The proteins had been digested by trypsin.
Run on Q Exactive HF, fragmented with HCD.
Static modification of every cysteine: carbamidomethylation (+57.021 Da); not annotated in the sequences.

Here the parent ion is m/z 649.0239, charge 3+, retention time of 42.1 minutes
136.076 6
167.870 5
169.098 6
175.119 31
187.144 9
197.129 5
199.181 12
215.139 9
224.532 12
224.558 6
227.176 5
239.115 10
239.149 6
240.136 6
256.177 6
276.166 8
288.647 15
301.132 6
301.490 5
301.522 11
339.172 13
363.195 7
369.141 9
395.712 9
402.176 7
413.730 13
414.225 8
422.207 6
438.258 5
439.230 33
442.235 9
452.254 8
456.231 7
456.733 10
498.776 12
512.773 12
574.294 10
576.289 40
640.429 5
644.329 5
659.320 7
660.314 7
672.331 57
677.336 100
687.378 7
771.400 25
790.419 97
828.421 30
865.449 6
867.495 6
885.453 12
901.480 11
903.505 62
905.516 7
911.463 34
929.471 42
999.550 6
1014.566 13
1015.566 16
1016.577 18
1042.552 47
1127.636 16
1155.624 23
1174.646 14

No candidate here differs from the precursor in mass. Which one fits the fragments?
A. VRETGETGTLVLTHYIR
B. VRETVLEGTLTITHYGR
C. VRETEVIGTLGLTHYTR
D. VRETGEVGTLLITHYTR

D

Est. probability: 99%
Matched peaks: [(136.076, "Y immonium"), (175.119, "y1"), (187.144, "int TL-CO"), (197.129, "int TL-H2O"), (199.181, "int LL-CO"), (215.139, "int TL"), (227.176, "int LL"), (239.115, "int TH"), (239.149, "b2-NH3"), (256.177, "b2"), (276.166, "y2"), (288.647, "y4++"), (301.132, "int HY"), (339.172, "y5++"), (395.712, "y6++"), (402.176, "int THY"), (422.207, "y3-NH3"), (439.230, "y3"), (452.254, "y7++"), (456.231, "b9-H2O++"), (512.773, "b10-H2O++"), (576.289, "y4"), (659.320, "y5-H2O"), (660.314, "y5-NH3"), (672.331, "b6"), (677.336, "y5"), (771.400, "b7"), (790.419, "y6"), (828.421, "b8"), (903.505, "y7"), (911.463, "b9-H2O"), (929.471, "b9"), (1042.552, "b10")]